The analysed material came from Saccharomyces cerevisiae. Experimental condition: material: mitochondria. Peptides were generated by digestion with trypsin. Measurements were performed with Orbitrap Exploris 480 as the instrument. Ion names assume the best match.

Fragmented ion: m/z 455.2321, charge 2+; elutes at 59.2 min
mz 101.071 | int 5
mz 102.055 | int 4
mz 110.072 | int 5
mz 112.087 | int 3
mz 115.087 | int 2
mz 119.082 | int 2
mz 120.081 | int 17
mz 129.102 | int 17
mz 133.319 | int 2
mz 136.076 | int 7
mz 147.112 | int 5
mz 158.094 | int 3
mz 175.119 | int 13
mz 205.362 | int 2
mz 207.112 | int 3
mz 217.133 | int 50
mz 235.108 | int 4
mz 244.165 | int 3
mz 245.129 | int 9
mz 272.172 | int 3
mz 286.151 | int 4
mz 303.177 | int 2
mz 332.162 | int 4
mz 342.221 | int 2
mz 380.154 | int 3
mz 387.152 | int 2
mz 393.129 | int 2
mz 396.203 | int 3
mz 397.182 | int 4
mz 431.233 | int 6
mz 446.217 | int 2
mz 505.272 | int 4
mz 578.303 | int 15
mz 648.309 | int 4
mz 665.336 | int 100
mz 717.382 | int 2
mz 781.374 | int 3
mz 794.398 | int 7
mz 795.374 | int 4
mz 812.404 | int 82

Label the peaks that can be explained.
{"y(1) +R": 175.119, "y(2) +Q": 303.177, "y(3) +Q": 431.233, "y(4) +F": 578.303, "y(5) +S": 665.336, "y(6) +F": 812.404, "b(2) +PF": 245.129, "b(3) +S": 332.162, "y(1)-NH3": 158.094, "y(2)-NH3": 286.151, "y(5)-NH3": 648.309, "y(6)-H2O": 794.398, "y(6)-NH3": 795.374, "a(2)": 217.133, "internal FS-CO": 207.112, "internal FS": 235.108, "imm Q": 101.071, "imm R-NH3": 112.087, "imm F": 120.081}

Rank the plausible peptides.
PFSFQQR, almost certain, 99%

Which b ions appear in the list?
b2 and b3.

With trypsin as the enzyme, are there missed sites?
No, none.